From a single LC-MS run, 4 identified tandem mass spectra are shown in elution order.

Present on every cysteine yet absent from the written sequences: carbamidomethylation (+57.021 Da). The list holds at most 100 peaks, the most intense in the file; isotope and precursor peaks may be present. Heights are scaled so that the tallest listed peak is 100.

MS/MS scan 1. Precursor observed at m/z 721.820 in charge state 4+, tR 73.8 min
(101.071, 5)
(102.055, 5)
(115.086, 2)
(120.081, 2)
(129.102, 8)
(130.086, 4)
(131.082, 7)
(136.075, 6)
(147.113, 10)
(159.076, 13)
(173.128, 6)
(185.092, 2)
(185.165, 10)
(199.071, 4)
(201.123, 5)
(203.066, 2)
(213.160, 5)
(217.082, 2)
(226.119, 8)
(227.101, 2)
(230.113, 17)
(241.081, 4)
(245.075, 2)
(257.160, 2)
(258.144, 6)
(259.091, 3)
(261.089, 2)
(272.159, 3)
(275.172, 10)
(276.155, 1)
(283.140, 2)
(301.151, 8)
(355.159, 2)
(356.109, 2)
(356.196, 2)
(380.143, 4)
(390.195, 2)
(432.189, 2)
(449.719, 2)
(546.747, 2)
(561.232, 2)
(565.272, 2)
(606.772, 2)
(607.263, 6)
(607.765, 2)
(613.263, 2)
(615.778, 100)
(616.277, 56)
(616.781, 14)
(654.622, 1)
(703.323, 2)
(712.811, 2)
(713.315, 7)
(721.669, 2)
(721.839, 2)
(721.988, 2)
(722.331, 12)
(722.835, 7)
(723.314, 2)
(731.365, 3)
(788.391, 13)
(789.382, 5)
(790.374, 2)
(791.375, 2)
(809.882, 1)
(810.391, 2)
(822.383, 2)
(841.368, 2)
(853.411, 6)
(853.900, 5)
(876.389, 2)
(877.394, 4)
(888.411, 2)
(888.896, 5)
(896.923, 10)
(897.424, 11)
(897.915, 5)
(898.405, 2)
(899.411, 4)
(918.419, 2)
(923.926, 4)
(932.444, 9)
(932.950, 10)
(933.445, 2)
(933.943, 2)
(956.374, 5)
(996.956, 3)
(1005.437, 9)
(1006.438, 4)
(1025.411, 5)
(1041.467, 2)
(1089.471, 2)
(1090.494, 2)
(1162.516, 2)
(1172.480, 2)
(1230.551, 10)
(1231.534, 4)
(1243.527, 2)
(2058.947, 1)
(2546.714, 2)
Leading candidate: SAAAMEEDSEASSSRIGDSSQGDNNLQK
How sure: 99%
Protein: Ubiquitin-protein ligase E3A (UBE3A, Q05086) | Precursor neutral mass: 2883.251 Da | Order not shown by the fragments: S1-A2, E7-S9, S14-Q21, D23-L26
Peaks accounted for:
- 101.07: Q immonium
- 102.06: E immonium
- 129.10: y1-H2O
- 130.09: y1-NH3
- 131.08: a2
- 147.11: y1
- 159.08: b2
- 230.11: b3
- 257.16: y2-H2O
- 258.14: y2-NH3
- 275.17: y2
- 283.14: b4-H2O
- 301.15: b4
- 432.19: b5
- 449.72: y8-H2O 2+
- 561.23: b6
- 731.37: y6
- 788.39: y7
- 809.88: y15 2+
- 810.39: y15 2+ isotope
- 853.41: y16 2+
- 888.41: y17-NH3 2+
- 896.92: y17 2+
- 897.42: y17 2+ isotope
- 899.41: y8-NH3
- 923.93: y18-NH3 2+
- 932.44: y18 2+
- 932.95: y18 2+ isotope
- 933.45: y18 2+ 2nd isotope
- 933.94: y18 2+ 3rd isotope
- 996.96: y19 2+
- 1089.47: y21-NH3 2+
- 1162.52: y22 2+

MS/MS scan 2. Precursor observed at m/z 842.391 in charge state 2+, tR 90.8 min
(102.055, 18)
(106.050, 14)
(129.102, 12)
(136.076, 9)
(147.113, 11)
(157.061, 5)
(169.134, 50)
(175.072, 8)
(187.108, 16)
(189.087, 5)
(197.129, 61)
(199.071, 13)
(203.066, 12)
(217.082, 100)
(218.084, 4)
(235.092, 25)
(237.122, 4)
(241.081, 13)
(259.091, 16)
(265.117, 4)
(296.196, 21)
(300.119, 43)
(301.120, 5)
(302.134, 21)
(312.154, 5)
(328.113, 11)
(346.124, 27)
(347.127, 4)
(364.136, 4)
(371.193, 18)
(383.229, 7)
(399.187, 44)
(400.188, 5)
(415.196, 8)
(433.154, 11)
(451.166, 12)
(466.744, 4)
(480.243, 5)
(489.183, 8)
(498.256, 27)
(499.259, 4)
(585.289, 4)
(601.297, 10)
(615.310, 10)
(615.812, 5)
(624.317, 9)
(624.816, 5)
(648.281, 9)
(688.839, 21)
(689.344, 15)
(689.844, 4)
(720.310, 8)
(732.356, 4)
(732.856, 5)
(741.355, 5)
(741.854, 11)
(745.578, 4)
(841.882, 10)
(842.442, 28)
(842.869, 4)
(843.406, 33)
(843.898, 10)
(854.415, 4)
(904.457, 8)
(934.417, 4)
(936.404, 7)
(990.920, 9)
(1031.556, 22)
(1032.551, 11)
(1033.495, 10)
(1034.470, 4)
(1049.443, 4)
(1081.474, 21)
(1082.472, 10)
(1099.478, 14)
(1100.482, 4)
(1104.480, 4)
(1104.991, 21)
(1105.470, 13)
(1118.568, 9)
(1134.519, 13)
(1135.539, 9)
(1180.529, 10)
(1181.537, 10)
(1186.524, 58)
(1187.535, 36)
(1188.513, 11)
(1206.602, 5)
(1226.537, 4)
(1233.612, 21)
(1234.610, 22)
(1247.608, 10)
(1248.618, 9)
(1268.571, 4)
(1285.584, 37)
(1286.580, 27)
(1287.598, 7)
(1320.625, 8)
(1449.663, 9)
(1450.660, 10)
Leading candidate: SDPVVSYRETVSEES
How sure: 99%
Protein: Elongation factor 2 (EEF2, P13639) | Precursor neutral mass: 1682.767 Da | Order not shown by the fragments: S1-D2, Y7-R8, T10-V11
Peaks accounted for:
- 102.06: E immonium
- 106.05: y1
- 136.08: Y immonium
- 169.13: internal PV-CO
- 175.07: a2
- 187.11: internal VS
- 197.13: internal PV
- 203.07: b2
- 217.08: y2-H2O
- 218.08: y2-H2O isotope
- 235.09: y2
- 241.08: internal EE-H2O
- 259.09: internal EE
- 296.20: internal PVV
- 300.12: b3
- 301.12: b3 isotope
- 312.15: internal DPV
- 346.12: y3-H2O
- 347.13: y3-H2O isotope
- 364.14: y3
- 371.19: a4
- 383.23: internal PVVS
- 399.19: b4
- 400.19: b4 isotope
- 433.15: y4-H2O
- 451.17: y4
- 480.24: b5-H2O
- 498.26: b5
- 499.26: b5 isotope
- 585.29: b6
- 732.36: y13-H2O 2+
- 732.86: y13-H2O 2+ isotope
- 741.36: y13 2+
- 904.46: b8
- 1033.50: b9
- 1081.47: y9-H2O
- 1082.47: y9-H2O isotope
- 1099.48: y9
- 1100.48: y9 isotope
- 1186.52: y10
- 1187.54: y10 isotope
- 1233.61: b11
- 1234.61: b11 isotope
- 1268.57: y11-NH3
- 1285.58: y11
- 1286.58: y11 isotope

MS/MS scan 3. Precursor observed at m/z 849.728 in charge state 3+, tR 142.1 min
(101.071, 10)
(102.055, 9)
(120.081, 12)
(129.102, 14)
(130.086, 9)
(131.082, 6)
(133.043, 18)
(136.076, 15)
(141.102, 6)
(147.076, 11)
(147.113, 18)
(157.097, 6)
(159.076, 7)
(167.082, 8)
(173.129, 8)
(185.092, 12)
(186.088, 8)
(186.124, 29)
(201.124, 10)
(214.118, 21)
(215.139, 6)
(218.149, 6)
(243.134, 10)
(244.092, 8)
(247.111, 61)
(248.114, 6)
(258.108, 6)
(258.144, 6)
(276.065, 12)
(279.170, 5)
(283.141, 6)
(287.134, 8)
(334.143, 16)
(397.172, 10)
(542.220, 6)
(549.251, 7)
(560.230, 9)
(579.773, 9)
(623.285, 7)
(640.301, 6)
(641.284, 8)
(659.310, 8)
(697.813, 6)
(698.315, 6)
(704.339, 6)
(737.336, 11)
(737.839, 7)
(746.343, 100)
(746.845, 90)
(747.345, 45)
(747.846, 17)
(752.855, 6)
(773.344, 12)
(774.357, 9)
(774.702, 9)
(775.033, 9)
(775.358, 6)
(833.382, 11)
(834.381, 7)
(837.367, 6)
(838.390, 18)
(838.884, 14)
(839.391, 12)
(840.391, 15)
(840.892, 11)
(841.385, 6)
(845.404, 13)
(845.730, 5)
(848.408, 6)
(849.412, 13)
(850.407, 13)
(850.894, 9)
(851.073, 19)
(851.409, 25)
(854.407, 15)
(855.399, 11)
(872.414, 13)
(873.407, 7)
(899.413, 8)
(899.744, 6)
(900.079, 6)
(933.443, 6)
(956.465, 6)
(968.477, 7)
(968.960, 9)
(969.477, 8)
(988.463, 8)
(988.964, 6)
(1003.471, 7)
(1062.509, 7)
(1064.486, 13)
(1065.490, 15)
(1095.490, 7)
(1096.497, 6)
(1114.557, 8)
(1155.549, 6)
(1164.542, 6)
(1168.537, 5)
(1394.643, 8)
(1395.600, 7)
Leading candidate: NVSAGTQDVPSPPSDYVERVDSPM
How sure: 90%
Protein: Occludin (OCLN, Q16625) | Precursor neutral mass: 2546.162 Da | Order not shown by the fragments: N1-V2, S3-D8, P13-V17, R19-D21, P23-M24
Peaks accounted for:
- 101.07: Q immonium
- 102.06: E immonium
- 136.08: Y immonium
- 186.12: a2
- 214.12: b2
- 247.11: y2
- 248.11: y2 isotope
- 258.14: internal VSA
- 283.14: b3-H2O
- 287.13: internal GTQ
- 334.14: y3
- 397.17: internal PPSD
- 640.30: b7-H2O
- 641.28: b7-NH3
- 697.81: y12 2+
- 698.32: y12 2+ isotope
- 704.34: y6
- 737.34: y13-H2O 2+
- 737.84: y13-H2O 2+ isotope
- 746.34: y13 2+
- 746.85: y13 2+ isotope
- 747.35: y13 2+ 2nd isotope
- 747.85: y13 2+ 3rd isotope
- 773.34: b8
- 833.38: y7
- 834.38: y7 isotope
- 838.39: y15 2+
- 838.88: y15 2+ isotope
- 839.39: y15 2+ 2nd isotope
- 854.41: b9-H2O
- 855.40: b9-NH3
- 872.41: b9
- 969.48: b10
- 1394.64: y12

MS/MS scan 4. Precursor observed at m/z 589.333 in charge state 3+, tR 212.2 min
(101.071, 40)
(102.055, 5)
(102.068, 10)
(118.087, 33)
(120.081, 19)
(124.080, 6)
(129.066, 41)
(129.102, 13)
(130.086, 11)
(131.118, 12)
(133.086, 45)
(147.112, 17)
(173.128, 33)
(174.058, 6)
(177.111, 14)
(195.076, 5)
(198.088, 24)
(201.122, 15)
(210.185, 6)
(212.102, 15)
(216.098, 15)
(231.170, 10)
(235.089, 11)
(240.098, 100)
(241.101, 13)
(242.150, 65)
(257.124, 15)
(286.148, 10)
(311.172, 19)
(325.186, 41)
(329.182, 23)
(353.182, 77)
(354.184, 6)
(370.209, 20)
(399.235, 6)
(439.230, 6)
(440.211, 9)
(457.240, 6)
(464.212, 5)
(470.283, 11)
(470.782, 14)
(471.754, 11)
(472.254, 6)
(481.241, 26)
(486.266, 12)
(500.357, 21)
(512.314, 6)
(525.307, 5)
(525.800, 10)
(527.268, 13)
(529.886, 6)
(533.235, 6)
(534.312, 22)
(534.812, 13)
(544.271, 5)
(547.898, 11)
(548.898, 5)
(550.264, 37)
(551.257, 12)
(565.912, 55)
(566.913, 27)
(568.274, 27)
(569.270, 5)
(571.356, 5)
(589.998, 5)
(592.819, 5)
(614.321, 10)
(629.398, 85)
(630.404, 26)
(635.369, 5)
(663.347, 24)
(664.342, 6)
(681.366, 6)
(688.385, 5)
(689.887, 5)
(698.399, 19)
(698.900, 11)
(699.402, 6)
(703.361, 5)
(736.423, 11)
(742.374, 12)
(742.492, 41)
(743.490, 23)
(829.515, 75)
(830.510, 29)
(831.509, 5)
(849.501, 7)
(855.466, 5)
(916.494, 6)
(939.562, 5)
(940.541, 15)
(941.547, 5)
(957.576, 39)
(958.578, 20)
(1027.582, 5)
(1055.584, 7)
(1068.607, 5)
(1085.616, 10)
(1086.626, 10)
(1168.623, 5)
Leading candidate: [Gln->pyro-Glu]-QQIQSIQQSIERLLV
How sure: 99%
Protein: NHP2-like protein 1 (SNU13, P55769) | Precursor neutral mass: 1764.977 Da | Order not shown by the fragments: Q1-Q2, I6-Q7, S9-I10, R12-L13
Peaks accounted for:
- 101.07: Q immonium
- 102.06: E immonium
- 118.09: y1
- 173.13: internal SI-CO
- 198.09: internal QS-H2O
- 201.12: internal SI
- 212.10: a2
- 216.10: internal QS
- 231.17: y2
- 240.10: b2
- 241.10: b2 isotope
- 242.15: internal QI
- 257.12: internal QQ
- 311.17: internal IQS-H2O
- 325.19: a3
- 329.18: internal IQS
- 353.18: b3
- 354.18: b3 isotope
- 370.21: internal QIQ
- 399.24: internal IER
- 457.24: internal QIQS
- 464.21: b4-NH3
- 470.28: y8-H2O 2+
- 470.78: y8-NH3 2+
- 481.24: b4
- 486.27: internal SIER
- 500.36: y4
- 534.31: y9-H2O 2+
- 534.81: y9-H2O 2+ isotope
- 550.26: b5-H2O
- 568.27: b5
- 629.40: y5
- 630.40: y5 isotope
- 663.35: b6-H2O
- 698.40: y12-H2O 2+
- 698.90: y12-H2O 2+ isotope
- 699.40: y12-H2O 2+ 2nd isotope
- 703.36: b12-NH3 2+
- 829.52: y7
- 939.56: y8-H2O
- 940.54: y8-NH3
- 941.55: y8-NH3 isotope
- 957.58: y8
- 958.58: y8 isotope
- 1068.61: y9-NH3

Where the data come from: The sample is from Homo sapiens. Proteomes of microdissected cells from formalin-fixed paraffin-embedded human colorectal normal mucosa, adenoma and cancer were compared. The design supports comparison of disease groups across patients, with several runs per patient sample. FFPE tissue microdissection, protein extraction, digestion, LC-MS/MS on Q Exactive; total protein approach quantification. These are HCD spectra.